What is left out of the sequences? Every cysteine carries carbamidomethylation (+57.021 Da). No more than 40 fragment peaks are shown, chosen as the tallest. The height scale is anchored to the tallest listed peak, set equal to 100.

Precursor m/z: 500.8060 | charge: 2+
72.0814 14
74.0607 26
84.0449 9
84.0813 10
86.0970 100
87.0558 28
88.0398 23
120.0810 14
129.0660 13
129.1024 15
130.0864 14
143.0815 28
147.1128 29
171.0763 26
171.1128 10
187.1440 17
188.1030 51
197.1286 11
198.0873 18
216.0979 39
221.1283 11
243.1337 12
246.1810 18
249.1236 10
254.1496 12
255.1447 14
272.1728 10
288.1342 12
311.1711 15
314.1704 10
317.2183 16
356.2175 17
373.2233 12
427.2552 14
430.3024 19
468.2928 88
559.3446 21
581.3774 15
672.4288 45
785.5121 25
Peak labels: [(147.1128, "y1+"), (246.1810, "y2+"), (317.2183, "y3+"), (430.3024, "y4+"), (559.3446, "y5+"), (672.4288, "y6+"), (785.5121, "y7+"), (216.0979, "b2+"), (129.1024, "y1-H2O+"), (130.0864, "y1-NH3+"), (198.0873, "b2-H2O+"), (311.1711, "b3-H2O+"), (87.0558, "a1+"), (188.1030, "a2+"), (171.1128, "int AV"), (243.1337, "int LE"), (314.1704, "int ELA"), (356.2175, "int LLE"), (427.2552, "int LELA"), (72.0814, "imm. V"), (74.0607, "imm. T"), (84.0449, "imm. E-H2O"), (84.0813, "imm. K-NH3"), (86.0970, "imm. L/I")]
Proposed peptide: NTLLELAVK (99%)
Modifications: none
Monoisotopic mass: 999.5964 Da
Precursor mass error: +1.0 ppm
Share of listed intensity explained: 65%
Cleavages seen: 7 of 8
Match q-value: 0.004
Species: Coprothermobacter proteolyticus
Neutral mass: 999.597 Da

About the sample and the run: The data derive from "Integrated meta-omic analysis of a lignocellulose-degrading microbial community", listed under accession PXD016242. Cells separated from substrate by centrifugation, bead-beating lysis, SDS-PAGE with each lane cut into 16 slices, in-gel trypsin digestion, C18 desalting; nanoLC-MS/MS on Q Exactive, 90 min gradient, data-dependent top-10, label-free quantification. Recorded for this sample: organism: SEM1b microbial consortium (Ruminiclostridium thermocellum, Coprothermobacter proteolyticus, Methanothermobacter thermautotrophicus and others); material: cells from culture; medium: spruce cellulose medium; time: 13 h. The protease used was trypsin. Fragment spectra were generated by HCD and measured on Q Exactive.